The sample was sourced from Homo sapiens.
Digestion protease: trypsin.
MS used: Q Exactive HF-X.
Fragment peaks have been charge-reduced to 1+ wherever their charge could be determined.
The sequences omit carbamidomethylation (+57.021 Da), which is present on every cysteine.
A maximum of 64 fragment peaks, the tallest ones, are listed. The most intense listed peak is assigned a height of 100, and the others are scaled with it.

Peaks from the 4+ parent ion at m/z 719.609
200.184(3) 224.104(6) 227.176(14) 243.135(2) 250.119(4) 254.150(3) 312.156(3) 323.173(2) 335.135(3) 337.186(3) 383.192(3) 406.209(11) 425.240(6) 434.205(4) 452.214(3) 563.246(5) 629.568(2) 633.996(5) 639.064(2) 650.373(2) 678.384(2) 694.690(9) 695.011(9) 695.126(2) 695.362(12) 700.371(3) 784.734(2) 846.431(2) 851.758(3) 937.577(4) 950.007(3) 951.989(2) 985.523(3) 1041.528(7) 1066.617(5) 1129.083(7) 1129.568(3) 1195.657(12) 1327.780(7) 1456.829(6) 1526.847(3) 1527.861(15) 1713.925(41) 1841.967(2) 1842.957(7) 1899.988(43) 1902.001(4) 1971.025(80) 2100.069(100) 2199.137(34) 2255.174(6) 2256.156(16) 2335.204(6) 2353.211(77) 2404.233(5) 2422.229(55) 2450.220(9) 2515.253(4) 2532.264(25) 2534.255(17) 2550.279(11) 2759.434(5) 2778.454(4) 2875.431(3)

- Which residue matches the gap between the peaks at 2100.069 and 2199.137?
  The step is 99.068; valine (V) has residue mass 99.068 and matches it.

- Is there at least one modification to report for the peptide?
  Yes (phosphorylation on S4, a SILAC label on K16, a heavy SILAC label on R24 and a heavy SILAC label on R27).

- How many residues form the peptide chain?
  The peptide has 27 residues.

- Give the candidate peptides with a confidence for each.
  LLES(+79.97)PGVEAGEGEAEK(+4.03)EEAGAQGR(+6.02)PLR(+6.02) (secure, 99%)

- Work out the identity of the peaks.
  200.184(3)[?] 224.104(6)[?] 227.176(14)[b(2)+] 243.135(2)[internal LE] 250.119(4)[?] 254.150(3)[internal PGV] 312.156(3)[?] 323.173(2)[?] 335.135(3)[?] 337.186(3)[?] 383.192(3)[internal PGVE] 406.209(11)[?] 425.240(6)[b(4)-H3PO4+] 434.205(4)[?] 452.214(3)[?] 563.246(5)[?] 629.568(2)[?] 633.996(5)[y(18)+++] 639.064(2)[?] 650.373(2)[?] 678.384(2)[b(7)-H3PO4+] 694.690(9)[?] 695.011(9)[?] 695.126(2)[?] 695.362(12)[?] 700.371(3)[?] 784.734(2)[?] 846.431(2)[?] 851.758(3)[?] 937.577(4)[y(9)+] 950.007(3)[?] 951.989(2)[?] 985.523(3)[?] 1041.528(7)[y(20)-H2O++] 1066.617(5)[y(10)+] 1129.083(7)[?] 1129.568(3)[?] 1195.657(12)[y(11)+] 1327.780(7)[y(12)+] 1456.829(6)[y(13)+] 1526.847(3)[?] 1527.861(15)[y(14)+] 1713.925(41)[y(16)+] 1841.967(2)[?] 1842.957(7)[y(17)+] 1899.988(43)[y(18)+] 1902.001(4)[?] 1971.025(80)[y(19)+] 2100.069(100)[y(20)+] 2199.137(34)[y(21)+] 2255.174(6)[?] 2256.156(16)[y(22)+] 2335.204(6)[y(23)-H2O+] 2353.211(77)[y(23)+] 2404.233(5)[?] 2422.229(55)[y(24)-H3PO4+] 2450.220(9)[?] 2515.253(4)[?] 2532.264(25)[?] 2534.255(17)[?] 2550.279(11)[?] 2759.434(5)[?] 2778.454(4)[?] 2875.431(3)[p+]

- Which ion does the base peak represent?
  You are looking at y(20)+ at m/z 2100.069, which corresponds to the last 20 residues (EAGEGEAEKEEAGAQGRPLR), charge 1+.